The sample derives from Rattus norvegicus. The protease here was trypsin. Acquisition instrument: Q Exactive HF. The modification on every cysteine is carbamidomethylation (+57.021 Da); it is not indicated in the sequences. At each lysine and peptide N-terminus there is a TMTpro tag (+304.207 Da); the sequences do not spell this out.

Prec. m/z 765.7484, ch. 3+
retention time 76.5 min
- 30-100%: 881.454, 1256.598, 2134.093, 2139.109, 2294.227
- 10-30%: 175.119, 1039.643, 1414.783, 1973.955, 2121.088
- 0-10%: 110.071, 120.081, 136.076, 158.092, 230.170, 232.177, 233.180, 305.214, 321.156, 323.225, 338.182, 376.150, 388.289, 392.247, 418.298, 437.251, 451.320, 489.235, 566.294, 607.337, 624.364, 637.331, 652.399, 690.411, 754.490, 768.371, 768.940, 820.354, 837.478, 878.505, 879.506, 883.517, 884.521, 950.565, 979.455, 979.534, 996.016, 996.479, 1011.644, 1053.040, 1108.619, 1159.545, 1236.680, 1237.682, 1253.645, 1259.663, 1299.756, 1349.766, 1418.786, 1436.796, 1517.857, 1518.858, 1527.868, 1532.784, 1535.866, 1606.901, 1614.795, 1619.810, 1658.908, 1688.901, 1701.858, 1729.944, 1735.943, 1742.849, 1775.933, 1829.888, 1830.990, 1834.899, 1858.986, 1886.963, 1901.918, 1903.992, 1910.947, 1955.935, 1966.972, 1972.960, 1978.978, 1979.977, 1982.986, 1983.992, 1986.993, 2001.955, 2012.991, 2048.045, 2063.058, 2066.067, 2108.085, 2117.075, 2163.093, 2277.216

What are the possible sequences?
- SQSKPYDIMAEVYR: confident

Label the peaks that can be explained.
136.076 → Imm-Y
158.092 → y1-NH3
175.119 → y1
305.214 → intact tag
321.156 → y2-NH3
338.182 → y2
376.150 → internal PYD
392.247 → b1
437.251 → y3
489.235 → internal PYDI
566.294 → y4
607.337 → b3
637.331 → y5
768.371 → y6
881.454 → y7
979.455 → y8-NH3
979.534 → b12^2
996.479 → y8
1011.644 → a4
1039.643 → b4
1159.545 → y9
1256.598 → y10
1299.756 → b6
1414.783 → b7
1527.868 → b8
1658.908 → b9
1688.901 → y11
1729.944 → b10
1775.933 → y12
1830.990 → a11
1858.986 → b11
1886.963 → y13-NH3
1903.992 → y13

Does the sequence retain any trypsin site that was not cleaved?
No missed cleavages.

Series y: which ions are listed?
y1, y2, y3, y4, y5, y6, y7, y8, y9, y10, y11, y12 and y13.

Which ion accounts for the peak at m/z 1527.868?
m/z 1527.868, ion b8, the first 8 residues (SQSKPYDI), charge 1+.